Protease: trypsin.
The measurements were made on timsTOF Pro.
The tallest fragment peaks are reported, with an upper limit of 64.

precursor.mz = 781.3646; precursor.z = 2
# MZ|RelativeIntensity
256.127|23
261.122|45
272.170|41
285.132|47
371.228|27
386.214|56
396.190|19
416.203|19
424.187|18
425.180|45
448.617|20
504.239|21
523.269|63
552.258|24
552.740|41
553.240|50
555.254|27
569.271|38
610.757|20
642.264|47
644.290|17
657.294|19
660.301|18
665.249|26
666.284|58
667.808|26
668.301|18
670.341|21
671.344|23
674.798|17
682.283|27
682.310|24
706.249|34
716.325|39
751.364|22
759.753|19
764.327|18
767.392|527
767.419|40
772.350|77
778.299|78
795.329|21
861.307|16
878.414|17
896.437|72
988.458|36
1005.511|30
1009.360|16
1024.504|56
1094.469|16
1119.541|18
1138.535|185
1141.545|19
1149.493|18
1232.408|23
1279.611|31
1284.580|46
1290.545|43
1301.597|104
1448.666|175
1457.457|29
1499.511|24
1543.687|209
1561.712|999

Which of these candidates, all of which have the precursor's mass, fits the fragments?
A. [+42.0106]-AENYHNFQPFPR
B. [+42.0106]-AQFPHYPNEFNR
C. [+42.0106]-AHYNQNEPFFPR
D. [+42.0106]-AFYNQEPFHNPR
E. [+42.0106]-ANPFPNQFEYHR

D
Counting the matched b and y ions gives 3 for A, 1 for B, 3 for C, 15 for D and 4 for E.

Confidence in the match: 0.99
Ions assigned: 1561.712 = precursor; 767.392 = y6; 1138.535 = y9; 1448.666 = y11; 1301.597 = y10; 778.299 = b6-NH3; 772.350 = precursor-H2O^2; 896.437 = y7; 523.269 = y4; 666.284 = b5; 1024.504 = y8; 386.214 = y3; 553.240 = internal FYNQ; 285.132 = internal FH; 1284.580 = y10-NH3; 261.122 = b2; 425.180 = internal FYN; 1290.545 = b10; 272.170 = y2; 716.325 = y11-NH3^2; 504.239 = y8-NH3^2; 795.329 = b6; 670.341 = y5; 396.190 = a3; 424.187 = b3; 878.414 = y7-H2O